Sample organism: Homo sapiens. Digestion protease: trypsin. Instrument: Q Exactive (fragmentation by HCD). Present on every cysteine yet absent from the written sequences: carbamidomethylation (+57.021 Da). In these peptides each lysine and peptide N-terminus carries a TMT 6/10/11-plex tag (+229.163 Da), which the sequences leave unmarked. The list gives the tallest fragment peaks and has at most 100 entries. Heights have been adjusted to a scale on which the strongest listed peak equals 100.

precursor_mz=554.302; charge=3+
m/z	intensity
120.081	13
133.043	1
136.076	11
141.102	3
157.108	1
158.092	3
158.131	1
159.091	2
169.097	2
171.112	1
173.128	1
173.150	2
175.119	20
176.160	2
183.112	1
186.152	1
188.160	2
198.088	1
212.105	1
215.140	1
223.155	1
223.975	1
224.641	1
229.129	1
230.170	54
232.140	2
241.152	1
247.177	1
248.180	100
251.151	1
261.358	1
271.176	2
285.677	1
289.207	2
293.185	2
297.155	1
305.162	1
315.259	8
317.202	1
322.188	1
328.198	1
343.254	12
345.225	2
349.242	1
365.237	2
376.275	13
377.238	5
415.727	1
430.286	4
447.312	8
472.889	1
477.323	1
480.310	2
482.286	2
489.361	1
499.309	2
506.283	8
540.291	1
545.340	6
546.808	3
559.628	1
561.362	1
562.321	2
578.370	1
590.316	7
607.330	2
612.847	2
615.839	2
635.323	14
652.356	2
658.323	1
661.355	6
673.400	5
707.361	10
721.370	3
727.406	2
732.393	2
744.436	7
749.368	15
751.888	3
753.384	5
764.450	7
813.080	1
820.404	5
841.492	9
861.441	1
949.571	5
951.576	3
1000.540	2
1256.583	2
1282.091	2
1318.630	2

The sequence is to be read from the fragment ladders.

The precursor is at m/z 554.302, its charge is 3+, and its neutral mass is 1659.884 Da.

The y ions, taken from the C-terminus, build up from water plus a proton (19.018):
y1 175.119: +156.101 = R
y3 345.225: +170.106 = a gap that fits A + V, or G + L/I (order open)
y5 545.340: +200.115 = a gap that fits L/I + S, or T + V (order open)
y6 673.400: +128.060 = Q
y7 744.436: +71.036 = A
y8 841.492: +97.056 = P
From the last y ion to the intact peptide (MH+): 819.40 = a gap, left open

Here is the b series, read from the N-terminus and starting from a proton (1.007):
b1 377.238: +376.231 = F with the terminal +229.16
b2 506.283: +129.045 = E
b3 635.323: +129.040 = E
b4 749.368: +114.045 = N
b5 820.404: +71.036 = A

What the steps support is FEENAPAQ[200.115 Da][170.106 Da]R; they leave the rest open.

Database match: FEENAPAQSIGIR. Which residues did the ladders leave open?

200.115: SI, 200.116 by calculation
170.106: GI, 170.106 by calculation
Peptide mass: 1659.878 Da (calculated).

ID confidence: very high
What each peak is:
- 120.08: imm F
- 157.11: y1-H2O+
- 158.09: y1-NH3+
- 175.12: y1+
- 230.17: intact tag
- 271.18: y2-NH3+
- 297.16: internal-PAQ
- 328.20: y3-NH3+
- 345.23: y3+
- 349.24: a1+
- 377.24: b1+
- 506.28: b2+
- 545.34: y5+
- 607.33: a3+
- 635.32: b3+
- 673.40: y6+
- 721.37: a4+
- 727.41: y7-NH3+
- 744.44: y7+
- 749.37: b4+
- 820.40: b5+
- 841.49: y8+